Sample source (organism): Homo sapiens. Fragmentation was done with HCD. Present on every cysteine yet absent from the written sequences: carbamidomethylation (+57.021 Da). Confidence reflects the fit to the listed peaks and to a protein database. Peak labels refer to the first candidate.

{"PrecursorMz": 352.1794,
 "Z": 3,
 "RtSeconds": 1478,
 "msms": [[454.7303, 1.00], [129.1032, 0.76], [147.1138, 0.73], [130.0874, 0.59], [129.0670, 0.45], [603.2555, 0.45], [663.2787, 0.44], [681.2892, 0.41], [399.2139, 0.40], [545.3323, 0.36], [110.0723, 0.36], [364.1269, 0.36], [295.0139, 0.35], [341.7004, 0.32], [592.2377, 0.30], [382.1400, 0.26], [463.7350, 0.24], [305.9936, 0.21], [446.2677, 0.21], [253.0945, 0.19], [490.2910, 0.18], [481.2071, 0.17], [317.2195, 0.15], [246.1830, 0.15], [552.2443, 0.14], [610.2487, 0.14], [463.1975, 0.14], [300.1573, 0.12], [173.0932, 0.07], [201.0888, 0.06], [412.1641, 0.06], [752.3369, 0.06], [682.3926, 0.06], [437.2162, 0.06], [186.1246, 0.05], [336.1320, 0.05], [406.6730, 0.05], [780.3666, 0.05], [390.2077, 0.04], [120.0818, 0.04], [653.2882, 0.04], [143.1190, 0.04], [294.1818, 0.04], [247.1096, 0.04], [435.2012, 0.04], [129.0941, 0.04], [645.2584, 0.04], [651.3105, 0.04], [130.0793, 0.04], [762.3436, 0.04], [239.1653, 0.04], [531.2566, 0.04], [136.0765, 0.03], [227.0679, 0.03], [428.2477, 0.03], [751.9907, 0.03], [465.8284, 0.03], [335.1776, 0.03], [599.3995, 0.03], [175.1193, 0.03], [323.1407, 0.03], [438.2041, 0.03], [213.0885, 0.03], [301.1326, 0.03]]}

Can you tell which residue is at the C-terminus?
K, that is, lysine.

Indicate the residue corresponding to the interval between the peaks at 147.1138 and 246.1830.
Observed difference: 99.0692. Matching residue: valine (V). Residue mass: 99.0684.

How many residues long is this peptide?
10 amino acid residues.

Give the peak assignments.
147.11 y1; 246.18 y2; 317.22 y3; 446.27 y4; 545.33 y5; 682.39 y6; 341.70 y6^2+; 399.21 y7^2+; 463.74 y8^2+; 129.07 b2; 129.10 y1-18; 130.09 y1-17; 390.21 y7-18^2+; 454.73 y8-18^2+; 173.09 internal AE-28; 201.09 internal AE; 253.09 internal DH; 300.16 internal VEA; 364.13 internal EDH-18; 382.14 internal EDH; 437.22 internal HVEA; 481.21 internal EDHV; 110.07 H immonium

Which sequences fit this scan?
GAEDHVEAVK
Certainty: high

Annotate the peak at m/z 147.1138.
The peak at m/z 147.1138 belongs to y1, i.e. the last residue (K), charge 1+.

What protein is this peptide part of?
Alanyl-tRNA editing protein Aarsd1 (AARSD1, Q9BTE6), residues 267 to 276.

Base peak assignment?
What appears at m/z 454.7303 is y8-18^2+, namely the last 8 residues (EDHVEAVK), charge 2+ after loss of water.